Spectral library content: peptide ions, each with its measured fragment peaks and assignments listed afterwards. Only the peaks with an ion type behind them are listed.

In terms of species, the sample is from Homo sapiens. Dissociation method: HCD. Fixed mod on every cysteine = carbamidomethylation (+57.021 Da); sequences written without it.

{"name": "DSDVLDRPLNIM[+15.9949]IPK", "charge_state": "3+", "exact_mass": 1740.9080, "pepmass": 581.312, "masses": [129.10,147.11,175.07,185.06,185.16,203.07,213.16,226.16,244.17,300.08,318.09,357.25,389.17,417.16,549.33,574.85,606.84,631.39,663.38,680.92,712.92,738.43,770.43,941.55], "heights": [17,16,72,40,13,38,7,18,100,56,68,8,12,9,22,7,43,31,92,13,35,16,34,8], "annotation": ["y1-18","y1","a2","b2-18","int. VL-28","b2","int. VL","y2-18","y2","b3-18","b3","y3","a4","b4","y9^2","y10-64^2","y10^2","y11-64^2","y11^2","y12-64^2","y12^2","y13-64^2","y13^2","y8"]}
Est. probability: 0.99